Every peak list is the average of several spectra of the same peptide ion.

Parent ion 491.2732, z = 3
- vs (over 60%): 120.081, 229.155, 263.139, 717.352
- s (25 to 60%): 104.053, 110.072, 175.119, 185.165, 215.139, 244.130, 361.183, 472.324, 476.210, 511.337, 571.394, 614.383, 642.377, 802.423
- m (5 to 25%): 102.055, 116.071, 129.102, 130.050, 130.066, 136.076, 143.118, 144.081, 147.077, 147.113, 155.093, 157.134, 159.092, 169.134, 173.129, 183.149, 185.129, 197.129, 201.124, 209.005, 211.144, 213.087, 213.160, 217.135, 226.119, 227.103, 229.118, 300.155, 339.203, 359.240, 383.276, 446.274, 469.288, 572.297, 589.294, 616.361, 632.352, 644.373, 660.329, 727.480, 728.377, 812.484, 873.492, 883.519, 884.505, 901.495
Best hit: RLLQMLGALDGER (near certain, 99%)
Mods: none
Intensity explained: 31%
Bond coverage: 9 of 12
Matched peaks: 175.12 y1, 361.18 y3, 476.21 y4, 589.29 y5, 660.33 y6, 717.35 y7, 383.28 b3, 511.34 b4, 642.38 b5, 812.48 b7, 883.52 b8, 614.38 a5, 300.16 internal ALD, 102.06 imm. E, 104.05 imm. M

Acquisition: The sample material stems from Escherichia coli. Fragmented using HCD.